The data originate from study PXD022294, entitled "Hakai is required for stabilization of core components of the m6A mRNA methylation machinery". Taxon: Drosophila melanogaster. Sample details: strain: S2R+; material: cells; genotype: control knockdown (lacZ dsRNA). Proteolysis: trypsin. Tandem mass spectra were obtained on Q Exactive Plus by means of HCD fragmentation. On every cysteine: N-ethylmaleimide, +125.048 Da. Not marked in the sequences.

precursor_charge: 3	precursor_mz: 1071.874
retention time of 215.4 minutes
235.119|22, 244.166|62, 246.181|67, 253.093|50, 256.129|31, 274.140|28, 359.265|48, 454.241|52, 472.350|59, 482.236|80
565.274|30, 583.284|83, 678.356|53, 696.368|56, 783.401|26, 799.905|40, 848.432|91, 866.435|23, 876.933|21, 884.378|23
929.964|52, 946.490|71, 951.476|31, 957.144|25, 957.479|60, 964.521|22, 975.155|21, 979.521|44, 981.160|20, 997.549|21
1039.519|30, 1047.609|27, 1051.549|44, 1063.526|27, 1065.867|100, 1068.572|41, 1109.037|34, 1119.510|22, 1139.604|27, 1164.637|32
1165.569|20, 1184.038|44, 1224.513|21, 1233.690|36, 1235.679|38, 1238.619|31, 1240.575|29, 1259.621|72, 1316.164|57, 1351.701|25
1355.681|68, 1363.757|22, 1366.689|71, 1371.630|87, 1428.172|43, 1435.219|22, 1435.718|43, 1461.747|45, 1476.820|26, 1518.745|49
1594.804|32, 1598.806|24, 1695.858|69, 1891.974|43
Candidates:
1) SSVAHTISTIAATDYPHCWAELFDIIVK (confidence 99%)
Backbone bonds with an ion: 21 of 27 | Taxon: Drosophila melanogaster | Precursor neutral mass: 3212.600 Da
Peaks accounted for: p-H2O^3 (1065.867), y13^2 (848.432), b24^2 (1371.630), b6 (583.284), b5 (482.236), y21^2 (1259.621), y23^2 (1366.689), y13 (1695.858), b14 (1355.681), y2 (246.181), y4 (472.350), y22^2 (1316.164), b7 (696.368), y14^2 (929.964), a5 (454.241), b15 (1518.745), y3 (359.265), y11 (1461.747), b21^2 (1184.038), b10-H2O (979.521), y24^2 isotope (1435.718), b25^2 (1428.172), b11 (1068.572), y12^2 (799.905), y10 (1233.690), y18^2 (1109.037), b3-H2O (256.129), b6-H2O (565.274), b22^2 (1240.575), b3 (274.140), y9 (1047.609), b12 (1139.604), b8 (783.401), y12 (1598.806), b9-H2O (866.435), int. PH (235.119), b20^2 (1119.510), y24^2 (1435.219), b17^2 (876.933)